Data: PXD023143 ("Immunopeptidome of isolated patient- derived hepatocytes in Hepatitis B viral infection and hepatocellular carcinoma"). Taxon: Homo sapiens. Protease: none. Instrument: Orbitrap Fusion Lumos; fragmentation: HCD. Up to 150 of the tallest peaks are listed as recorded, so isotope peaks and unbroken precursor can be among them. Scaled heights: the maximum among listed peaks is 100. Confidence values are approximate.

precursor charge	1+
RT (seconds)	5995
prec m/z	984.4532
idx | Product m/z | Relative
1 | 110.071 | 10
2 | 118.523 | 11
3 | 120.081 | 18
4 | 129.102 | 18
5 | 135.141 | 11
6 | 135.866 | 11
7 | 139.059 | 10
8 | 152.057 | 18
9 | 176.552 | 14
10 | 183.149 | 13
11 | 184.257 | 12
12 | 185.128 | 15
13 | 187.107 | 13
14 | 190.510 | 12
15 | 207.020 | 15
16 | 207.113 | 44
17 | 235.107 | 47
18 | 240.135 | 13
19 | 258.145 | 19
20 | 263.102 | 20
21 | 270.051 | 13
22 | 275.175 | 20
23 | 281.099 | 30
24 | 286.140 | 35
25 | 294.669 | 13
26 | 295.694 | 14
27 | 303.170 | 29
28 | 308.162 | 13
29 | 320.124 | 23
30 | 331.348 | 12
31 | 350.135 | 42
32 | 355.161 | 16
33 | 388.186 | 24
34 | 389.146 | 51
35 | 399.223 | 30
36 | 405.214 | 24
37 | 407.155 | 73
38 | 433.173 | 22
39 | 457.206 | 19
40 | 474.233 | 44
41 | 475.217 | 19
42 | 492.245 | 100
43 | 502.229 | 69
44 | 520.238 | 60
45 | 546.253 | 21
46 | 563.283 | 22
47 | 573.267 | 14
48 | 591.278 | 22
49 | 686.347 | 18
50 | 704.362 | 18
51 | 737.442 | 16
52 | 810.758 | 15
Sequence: SFDGIIAMM [good]; or SFDGIAIMM [speculative]
These differ by one swap of neighbours.
Formula: C43H69N9O13S2; Monoisotopic mass: 983.4456 Da; Error: +0.3 ppm; Intensity explained: 51%; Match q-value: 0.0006; Protein's organism: Homo sapiens
Peaks accounted for, taking the likeliest candidate:
492.245 → a5
407.155 → b4
502.229 → b5-18
520.238 → b5
389.146 → b4-18
235.107 → b2
207.113 → a2
350.135 → b3
286.140 → internal DGI
281.099 → y2
399.223 → internal DGII
320.124 → internal FDG
120.081 → imm. F
686.347 → b7-18
704.362 → b7